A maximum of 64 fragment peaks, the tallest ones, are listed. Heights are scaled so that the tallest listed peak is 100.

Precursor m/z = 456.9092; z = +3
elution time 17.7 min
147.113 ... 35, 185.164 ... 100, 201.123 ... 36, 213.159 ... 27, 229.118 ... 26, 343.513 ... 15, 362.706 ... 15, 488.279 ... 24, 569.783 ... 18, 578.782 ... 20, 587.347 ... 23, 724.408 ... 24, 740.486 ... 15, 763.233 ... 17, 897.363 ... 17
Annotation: 147.113 y1 +K; 488.279 y4 +NNI; 587.347 y5 +V; 724.408 y6 +H; 362.706 y6++; 578.782 y10++; 213.159 b2 +IV; 569.783 y10-H2O++; 185.164 a2; 201.123 int. VE-CO; 229.118 int. VE
Possible sequences:
1) IVEDTSHVNNIK	0.90
Modified residues: none; Formula: C58H97N17O21; Matched intensity: 85%; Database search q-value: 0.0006; Precursor neutral mass: 1367.706 Da; Order not shown by the fragments: I1-V2, E3-S6, N9-I11

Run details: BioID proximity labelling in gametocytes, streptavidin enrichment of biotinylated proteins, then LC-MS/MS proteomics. Protein digestion was performed with trypsin. These are HCD spectra.